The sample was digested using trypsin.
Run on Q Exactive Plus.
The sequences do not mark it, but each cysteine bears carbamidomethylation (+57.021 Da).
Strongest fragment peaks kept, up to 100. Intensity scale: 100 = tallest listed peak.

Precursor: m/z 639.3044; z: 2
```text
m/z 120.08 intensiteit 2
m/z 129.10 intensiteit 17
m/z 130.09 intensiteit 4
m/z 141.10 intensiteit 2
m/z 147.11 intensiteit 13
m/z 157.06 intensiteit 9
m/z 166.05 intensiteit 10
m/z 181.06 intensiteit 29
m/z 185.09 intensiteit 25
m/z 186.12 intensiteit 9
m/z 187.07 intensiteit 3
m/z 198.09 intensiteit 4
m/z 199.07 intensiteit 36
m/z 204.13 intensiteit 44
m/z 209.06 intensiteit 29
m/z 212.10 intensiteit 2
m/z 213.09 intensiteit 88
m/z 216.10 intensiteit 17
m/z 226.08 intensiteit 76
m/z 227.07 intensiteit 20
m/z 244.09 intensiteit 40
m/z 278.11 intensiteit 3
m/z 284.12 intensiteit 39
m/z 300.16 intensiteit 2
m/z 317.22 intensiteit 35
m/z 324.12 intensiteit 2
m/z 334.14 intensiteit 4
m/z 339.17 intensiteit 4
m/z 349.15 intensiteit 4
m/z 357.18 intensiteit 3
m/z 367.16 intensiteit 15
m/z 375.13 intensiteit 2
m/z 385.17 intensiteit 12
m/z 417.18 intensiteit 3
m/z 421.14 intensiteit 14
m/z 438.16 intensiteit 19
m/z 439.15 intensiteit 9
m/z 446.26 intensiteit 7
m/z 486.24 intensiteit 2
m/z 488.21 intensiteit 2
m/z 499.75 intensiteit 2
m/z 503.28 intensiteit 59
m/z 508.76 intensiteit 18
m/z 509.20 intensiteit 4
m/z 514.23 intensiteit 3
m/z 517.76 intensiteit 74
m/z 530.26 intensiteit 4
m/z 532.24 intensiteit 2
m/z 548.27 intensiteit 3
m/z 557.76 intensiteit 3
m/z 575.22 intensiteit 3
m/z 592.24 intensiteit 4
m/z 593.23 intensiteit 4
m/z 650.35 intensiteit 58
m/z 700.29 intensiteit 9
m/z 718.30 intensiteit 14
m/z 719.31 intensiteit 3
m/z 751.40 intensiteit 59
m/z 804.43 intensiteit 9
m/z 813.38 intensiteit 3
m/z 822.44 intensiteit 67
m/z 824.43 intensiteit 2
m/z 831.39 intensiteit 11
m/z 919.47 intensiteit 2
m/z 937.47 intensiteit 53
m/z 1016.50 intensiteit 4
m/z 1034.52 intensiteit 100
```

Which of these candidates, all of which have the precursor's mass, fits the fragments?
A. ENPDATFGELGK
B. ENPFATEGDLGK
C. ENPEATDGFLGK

Option A: ENPDATFGELGK.

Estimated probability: 99%
Peak assignments: {"120.08": "immonium F", "129.10": "y1-H2O", "130.09": "y1-NH3", "147.11": "y1", "185.09": "internal PD-CO", "186.12": "y2-H2O", "187.07": "internal DA", "204.13": "y2", "212.10": "internal NP", "213.09": "internal PD", "216.10": "a2", "226.08": "b2-H2O", "227.07": "b2-NH3", "244.09": "b2", "284.12": "internal PDA", "300.16": "internal GEL", "317.22": "y3", "324.12": "b3-NH3", "334.14": "internal FGE", "357.18": "internal GELG", "385.17": "internal PDAT", "438.16": "b4-H2O", "439.15": "b4-NH3", "446.26": "y4", "503.28": "y5", "508.76": "y10-H2O²⁺", "509.20": "b5-H2O", "517.76": "y10²⁺", "532.24": "internal PDATF", "650.35": "y6", "751.40": "y7", "804.43": "y8-H2O", "822.44": "y8", "937.47": "y9", "1016.50": "y10-H2O", "1034.52": "y10"}